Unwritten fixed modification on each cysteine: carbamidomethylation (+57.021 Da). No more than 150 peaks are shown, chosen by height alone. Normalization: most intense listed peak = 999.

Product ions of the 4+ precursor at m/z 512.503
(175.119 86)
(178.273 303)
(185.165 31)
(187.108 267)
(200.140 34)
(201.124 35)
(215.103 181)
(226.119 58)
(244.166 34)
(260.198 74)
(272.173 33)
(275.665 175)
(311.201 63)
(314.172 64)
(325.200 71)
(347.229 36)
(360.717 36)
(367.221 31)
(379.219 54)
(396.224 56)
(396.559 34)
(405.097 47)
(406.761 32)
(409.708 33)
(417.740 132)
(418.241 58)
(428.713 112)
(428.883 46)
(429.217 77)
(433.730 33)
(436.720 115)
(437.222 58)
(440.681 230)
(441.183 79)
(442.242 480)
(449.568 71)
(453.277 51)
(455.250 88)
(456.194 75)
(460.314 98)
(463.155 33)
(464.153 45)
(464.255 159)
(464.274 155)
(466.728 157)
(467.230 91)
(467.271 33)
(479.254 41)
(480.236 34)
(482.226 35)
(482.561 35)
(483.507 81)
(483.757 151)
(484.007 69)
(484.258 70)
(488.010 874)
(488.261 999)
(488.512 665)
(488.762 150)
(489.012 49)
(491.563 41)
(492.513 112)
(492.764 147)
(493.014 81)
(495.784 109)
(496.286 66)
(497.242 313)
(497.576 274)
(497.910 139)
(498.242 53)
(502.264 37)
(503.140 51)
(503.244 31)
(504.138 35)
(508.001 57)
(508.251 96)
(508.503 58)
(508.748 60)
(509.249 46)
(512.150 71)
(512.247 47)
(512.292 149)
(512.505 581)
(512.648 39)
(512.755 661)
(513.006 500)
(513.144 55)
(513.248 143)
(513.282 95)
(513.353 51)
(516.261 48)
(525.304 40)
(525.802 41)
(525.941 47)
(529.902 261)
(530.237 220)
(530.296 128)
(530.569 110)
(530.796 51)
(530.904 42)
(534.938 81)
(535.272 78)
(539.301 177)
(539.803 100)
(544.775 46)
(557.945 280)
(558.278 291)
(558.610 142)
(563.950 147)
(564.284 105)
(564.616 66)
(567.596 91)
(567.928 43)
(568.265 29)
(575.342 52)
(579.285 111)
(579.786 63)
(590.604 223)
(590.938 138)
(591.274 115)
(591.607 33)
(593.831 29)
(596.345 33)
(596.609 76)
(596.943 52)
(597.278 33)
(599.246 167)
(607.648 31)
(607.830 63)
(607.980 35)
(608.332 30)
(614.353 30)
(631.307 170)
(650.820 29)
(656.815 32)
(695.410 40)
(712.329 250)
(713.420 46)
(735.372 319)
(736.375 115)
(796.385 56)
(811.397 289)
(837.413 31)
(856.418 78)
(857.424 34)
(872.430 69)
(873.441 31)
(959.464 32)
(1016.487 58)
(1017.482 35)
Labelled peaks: 260.198 -> y2 | 275.665 -> b5-H3PO4 2+ | 325.200 -> b6-H3PO4 2+ | 347.229 -> y3 | 360.717 -> b7-H3PO4 2+ | 367.221 -> b3-NH3 | 409.708 -> b7 2+ | 417.740 -> b8-H3PO4 2+ | 418.241 -> b8-H3PO4 2+ isotope | 436.720 -> y7 2+ | 437.222 -> y7 2+ isotope | 460.314 -> y4 | 464.274 -> b4-NH3 | 466.728 -> b8 2+ | 467.230 -> b8 2+ isotope | 467.271 -> b9-H3PO4 2+ | 480.236 -> y8 2+ | 488.010 -> precursor-H3PO4 4+ | 488.261 -> precursor-H3PO4 4+ isotope | 488.512 -> precursor-H3PO4 4+ 2nd isotope | 488.762 -> precursor-H3PO4 4+ 3rd isotope | 491.563 -> b13 3+ | 495.784 -> b10-H3PO4 2+ | 496.286 -> b10-H3PO4 2+ isotope | 508.001 -> precursor-H2O 4+ | 508.251 -> precursor-NH3 4+ | 508.503 -> precursor-NH3 4+ isotope | 508.748 -> precursor-NH3 4+ 2nd isotope | 512.505 -> precursor 4+ | 512.755 -> precursor 4+ isotope | 513.006 -> precursor 4+ 2nd isotope | 513.248 -> precursor 4+ 3rd isotope | 516.261 -> b9 2+ | 529.902 -> b14 3+ | 530.237 -> b14 3+ isotope | 530.569 -> b14 3+ 2nd isotope | 530.904 -> b14 3+ 3rd isotope | 539.301 -> b11-H3PO4 2+ | 539.803 -> b11-H3PO4 2+ isotope | 544.775 -> b10 2+ | 567.596 -> b15 3+ | 567.928 -> b15 3+ isotope | 568.265 -> b15 3+ 2nd isotope | 575.342 -> y5 | 579.285 -> b11-H2O 2+ | 579.786 -> b11-H2O 2+ isotope | 596.609 -> b16 3+ | 596.943 -> b16 3+ isotope | 597.278 -> b16 3+ 2nd isotope | 607.830 -> b12-H3PO4 2+ | 608.332 -> b12-H3PO4 2+ isotope | 650.820 -> y12 2+ | 656.815 -> b12 2+ | 735.372 -> y6 | 736.375 -> y6 isotope | 872.430 -> y7 | 873.441 -> y7 isotope | 959.464 -> y8 | 1016.487 -> y9 | 1017.482 -> y9 isotope
Leading candidate: RRAPS[Phospho]VANVGSHCDLSLK [0.99]
Modifications: phosphorylation on S5 | Explained intensity: 50% | Cleavages seen: 11 of 17

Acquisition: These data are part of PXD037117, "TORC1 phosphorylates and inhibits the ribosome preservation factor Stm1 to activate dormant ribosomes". Species in the dataset: Saccharomyces cerevisiae and Homo sapiens. Experimental condition: extract: phosphopeptides (Fe(III)-IMAC enrichment). Source instrument: Orbitrap Fusion Lumos.